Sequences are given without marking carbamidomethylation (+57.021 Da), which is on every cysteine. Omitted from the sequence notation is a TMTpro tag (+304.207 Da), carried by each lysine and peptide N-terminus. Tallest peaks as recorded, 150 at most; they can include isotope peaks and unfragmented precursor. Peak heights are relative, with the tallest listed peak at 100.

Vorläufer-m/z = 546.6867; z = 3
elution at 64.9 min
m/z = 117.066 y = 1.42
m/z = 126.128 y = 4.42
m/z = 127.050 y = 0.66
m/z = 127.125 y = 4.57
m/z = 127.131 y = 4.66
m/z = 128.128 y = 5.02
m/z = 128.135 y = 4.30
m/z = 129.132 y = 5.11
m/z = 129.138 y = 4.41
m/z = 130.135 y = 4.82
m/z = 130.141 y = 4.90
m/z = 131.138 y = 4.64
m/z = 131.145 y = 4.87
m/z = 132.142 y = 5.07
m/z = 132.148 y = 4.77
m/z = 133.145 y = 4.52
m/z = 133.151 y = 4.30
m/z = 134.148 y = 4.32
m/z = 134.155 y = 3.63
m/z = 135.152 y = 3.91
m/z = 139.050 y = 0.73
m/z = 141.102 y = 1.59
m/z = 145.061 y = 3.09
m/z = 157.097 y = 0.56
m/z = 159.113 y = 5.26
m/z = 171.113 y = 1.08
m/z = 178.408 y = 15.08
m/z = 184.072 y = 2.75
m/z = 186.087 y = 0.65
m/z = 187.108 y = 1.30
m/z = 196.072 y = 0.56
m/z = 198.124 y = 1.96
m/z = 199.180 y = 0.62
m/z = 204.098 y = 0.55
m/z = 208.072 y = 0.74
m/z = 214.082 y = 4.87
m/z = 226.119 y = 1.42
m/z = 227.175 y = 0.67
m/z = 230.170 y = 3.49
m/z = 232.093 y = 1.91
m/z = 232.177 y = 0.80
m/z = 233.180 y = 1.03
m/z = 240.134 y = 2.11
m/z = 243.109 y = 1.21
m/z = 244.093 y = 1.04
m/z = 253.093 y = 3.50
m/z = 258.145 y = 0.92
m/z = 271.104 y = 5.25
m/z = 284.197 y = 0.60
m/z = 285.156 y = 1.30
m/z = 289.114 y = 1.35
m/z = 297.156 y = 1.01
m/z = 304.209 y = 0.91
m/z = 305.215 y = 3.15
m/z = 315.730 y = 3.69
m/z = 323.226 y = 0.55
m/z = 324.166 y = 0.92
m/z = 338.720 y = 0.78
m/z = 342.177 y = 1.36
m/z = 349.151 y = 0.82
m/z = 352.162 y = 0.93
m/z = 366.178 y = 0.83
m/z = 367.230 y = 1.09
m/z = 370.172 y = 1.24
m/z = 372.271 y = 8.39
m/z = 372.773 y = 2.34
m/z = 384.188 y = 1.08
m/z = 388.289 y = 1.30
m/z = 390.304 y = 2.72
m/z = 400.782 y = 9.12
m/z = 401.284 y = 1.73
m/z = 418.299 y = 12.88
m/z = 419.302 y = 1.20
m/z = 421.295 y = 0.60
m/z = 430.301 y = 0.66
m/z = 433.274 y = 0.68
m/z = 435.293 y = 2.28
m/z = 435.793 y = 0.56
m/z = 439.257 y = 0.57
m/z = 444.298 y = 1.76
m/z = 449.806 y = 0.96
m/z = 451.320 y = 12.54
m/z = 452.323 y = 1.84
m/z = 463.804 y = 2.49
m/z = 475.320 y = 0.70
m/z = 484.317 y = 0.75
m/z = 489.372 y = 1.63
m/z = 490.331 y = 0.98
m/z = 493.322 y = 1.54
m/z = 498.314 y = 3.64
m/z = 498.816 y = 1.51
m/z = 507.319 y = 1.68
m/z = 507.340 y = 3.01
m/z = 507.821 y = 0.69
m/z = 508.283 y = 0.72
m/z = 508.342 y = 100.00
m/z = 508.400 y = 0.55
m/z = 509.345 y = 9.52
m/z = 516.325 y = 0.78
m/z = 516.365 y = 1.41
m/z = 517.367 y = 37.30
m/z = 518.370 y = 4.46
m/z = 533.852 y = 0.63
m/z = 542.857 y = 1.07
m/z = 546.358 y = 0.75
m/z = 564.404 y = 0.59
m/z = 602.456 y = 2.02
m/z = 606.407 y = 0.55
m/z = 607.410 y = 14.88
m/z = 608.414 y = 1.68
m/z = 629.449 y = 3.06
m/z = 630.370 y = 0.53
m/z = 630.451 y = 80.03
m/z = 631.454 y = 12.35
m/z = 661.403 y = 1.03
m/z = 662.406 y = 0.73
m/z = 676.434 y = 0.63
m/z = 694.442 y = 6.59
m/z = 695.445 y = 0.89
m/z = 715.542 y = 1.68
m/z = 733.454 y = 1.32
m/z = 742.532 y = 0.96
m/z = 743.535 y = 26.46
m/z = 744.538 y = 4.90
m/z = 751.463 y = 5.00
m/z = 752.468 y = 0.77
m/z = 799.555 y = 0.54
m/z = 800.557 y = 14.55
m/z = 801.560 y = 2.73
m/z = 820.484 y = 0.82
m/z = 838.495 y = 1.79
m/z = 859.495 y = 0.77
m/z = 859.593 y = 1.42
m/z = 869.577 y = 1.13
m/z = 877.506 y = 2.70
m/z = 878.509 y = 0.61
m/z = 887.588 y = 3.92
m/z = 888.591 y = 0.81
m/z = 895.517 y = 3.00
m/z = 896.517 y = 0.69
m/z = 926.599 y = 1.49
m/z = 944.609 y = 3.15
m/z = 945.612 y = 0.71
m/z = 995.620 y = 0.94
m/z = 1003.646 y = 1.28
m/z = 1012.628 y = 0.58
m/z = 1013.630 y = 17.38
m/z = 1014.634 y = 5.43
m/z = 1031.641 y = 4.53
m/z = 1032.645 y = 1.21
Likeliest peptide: LVLLGSGSVGK (very strong, 99%)
Molecular formula: C62[13C]14H134N14[15N]4O20; Theoretical neutral mass: 1637.0373 Da; Precursor error: +0.6 ppm; Share of listed intensity explained: 82%; Bond coverage: 10 of 10; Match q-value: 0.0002; From protein: Ras-related protein Rab-17 (RAB17, Q9H0T7)
Fragment assignments:
  451.320 y1 +K
  508.342 y2 +G
  607.410 y3 +V
  304.209 y3++
  694.442 y4 +S
  751.463 y5 +G
  838.495 y6 +S
  895.517 y7 +G
  418.299 b1 +L
  517.367 b2 +V
  630.451 b3 +L
  743.535 b4 +L
  800.557 b5 +G
  887.588 b6 +S
  944.609 b7 +G
  1031.641 b8 +S
  490.331 y2-H2O
  676.434 y4-H2O
  338.720 y4-H2O++
  733.454 y5-H2O
  367.230 y5-H2O++
  820.484 y6-H2O
  877.506 y7-H2O
  439.257 y7-H2O++
  869.577 b6-H2O
  926.599 b7-H2O
  1013.630 b8-H2O
  390.304 a1
  489.372 a2
  602.456 a3
  715.542 a4
  859.593 a6
  1003.646 a8
  117.066 int GS-CO
  127.050 int GS-H2O
  145.061 int GS
  157.097 int VG
  159.113 int SV-CO
  171.113 int LG
  187.108 int SV
  199.180 int LL-CO
  214.082 int SGS-H2O
  227.175 int LL
  232.093 int SGS
  240.134 int LGS-H2O
  258.145 int LGS
  284.197 int LLG
  289.114 int GSGS
  305.215 intact tag
  126.128 reporter
  127.125 reporter
  127.131 reporter
  128.128 reporter
  128.135 reporter
  129.132 reporter
  129.138 reporter
  130.135 reporter
  130.141 reporter
  131.138 reporter
  131.145 reporter
  132.142 reporter
  132.148 reporter
  133.145 reporter
  133.151 reporter
  134.148 reporter
  134.155 reporter
  135.152 reporter
  419.302 b1 isotope
  452.323 y1 isotope
  509.345 y2 isotope
  518.370 b2 isotope
  608.414 y3 isotope
  631.454 b3 isotope
  695.445 y4 isotope
  744.538 b4 isotope
  752.468 y5 isotope
  801.560 b5 isotope
  878.509 y7-H2O isotope
  888.591 b6 isotope
  896.517 y7 isotope
  945.612 b7 isotope
  1014.634 b8-H2O isotope
  1032.645 b8 isotope

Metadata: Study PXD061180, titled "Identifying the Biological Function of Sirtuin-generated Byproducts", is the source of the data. The sample comes from Homo sapiens. Sample details: strain: HCT116; material: cell lysate; extract: soluble fraction after 48-58 °C heat gradient; multiplexed treatments: water control, O-acetyl-ADP-ribose, ADP-ribose, nicotinamide, NAD, AMP (1 mM each). Digested with trypsin. Precursors were fragmented using HCD; instrument: Orbitrap Fusion Lumos.